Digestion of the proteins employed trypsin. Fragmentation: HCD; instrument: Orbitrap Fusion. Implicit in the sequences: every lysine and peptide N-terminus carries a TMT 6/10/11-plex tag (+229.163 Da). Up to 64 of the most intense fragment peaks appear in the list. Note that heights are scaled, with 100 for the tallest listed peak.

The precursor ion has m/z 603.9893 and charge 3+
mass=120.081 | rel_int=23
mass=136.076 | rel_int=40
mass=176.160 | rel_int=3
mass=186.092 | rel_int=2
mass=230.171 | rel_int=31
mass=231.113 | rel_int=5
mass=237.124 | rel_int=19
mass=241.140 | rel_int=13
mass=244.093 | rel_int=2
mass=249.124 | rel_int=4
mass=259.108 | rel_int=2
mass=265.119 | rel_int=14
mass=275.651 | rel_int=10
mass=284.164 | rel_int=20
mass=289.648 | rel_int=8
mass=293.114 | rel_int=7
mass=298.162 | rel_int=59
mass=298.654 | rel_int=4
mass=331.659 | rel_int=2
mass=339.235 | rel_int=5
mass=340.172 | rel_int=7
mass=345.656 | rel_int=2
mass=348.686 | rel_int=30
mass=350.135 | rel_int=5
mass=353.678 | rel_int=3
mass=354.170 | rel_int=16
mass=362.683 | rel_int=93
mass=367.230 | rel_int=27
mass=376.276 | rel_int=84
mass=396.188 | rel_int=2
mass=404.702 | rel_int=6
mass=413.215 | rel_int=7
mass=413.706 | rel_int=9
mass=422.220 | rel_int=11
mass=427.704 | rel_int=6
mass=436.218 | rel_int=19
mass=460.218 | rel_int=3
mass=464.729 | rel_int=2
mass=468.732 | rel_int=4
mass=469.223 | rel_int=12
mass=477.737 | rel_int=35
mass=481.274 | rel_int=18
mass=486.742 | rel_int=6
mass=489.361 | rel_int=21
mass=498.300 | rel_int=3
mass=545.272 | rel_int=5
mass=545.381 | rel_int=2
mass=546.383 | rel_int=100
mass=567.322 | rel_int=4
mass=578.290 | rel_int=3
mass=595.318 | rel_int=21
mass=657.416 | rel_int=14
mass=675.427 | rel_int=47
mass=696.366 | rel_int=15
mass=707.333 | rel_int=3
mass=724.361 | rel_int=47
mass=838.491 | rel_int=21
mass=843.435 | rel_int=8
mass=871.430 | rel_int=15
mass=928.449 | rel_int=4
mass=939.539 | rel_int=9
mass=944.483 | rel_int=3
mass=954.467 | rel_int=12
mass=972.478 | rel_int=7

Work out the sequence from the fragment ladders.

Neutral precursor mass: 1808.946 Da, from m/z 603.9893 at charge 3+.

y ladder (C-terminus first), start = water + proton (19.018):
y1 376.276: +357.258 = K(+229.16)
y2 489.361: +113.085 = L/I
y3 546.383: +57.022 = G
y4 675.427: +129.044 = E
y5 838.491: +163.064 = Y
y6 939.539: +101.048 = T
The last y ion falls 870.41 short of MH+, which corresponds to unidentified residues

b-ion series, N-terminus onward, starting at 1.007 (a proton):
b1 367.230: +366.223 = H with the terminal +229.16
b2 481.274: +114.044 = N
b3 595.318: +114.044 = N
b4 724.361: +129.043 = E
b5 871.430: +147.069 = F
b6 972.478: +101.048 = T

Result: HNNEFTYEGIK, 1808.946 Da (calculated). Caveat: nothing in these steps tells L from I.

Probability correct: 99%
Peak assignments:
376.276: y1
489.361: y2
546.383: y3
675.427: y4
838.491: y5
939.539: y6
367.230: b1
481.274: b2
241.140: b2++
595.318: b3
298.162: b3++
724.361: b4
362.683: b4++
871.430: b5
436.218: b5++
972.478: b6
486.742: b6++
657.416: y4-H2O
578.290: b3-NH3
289.648: b3-NH3++
707.333: b4-NH3
353.678: b4-H2O++
354.170: b4-NH3++
427.704: b5-NH3++
954.467: b6-H2O
477.737: b6-H2O++
339.235: a1
567.322: a3
696.366: a4
843.435: a5
944.483: a6
231.113: int FT-H2O
237.124: int TY-CO
244.093: int NE
249.124: int FT
265.119: int TY
293.114: int YE
350.135: int YEG
120.081: immonium F
136.076: immonium Y
230.171: cleaved tag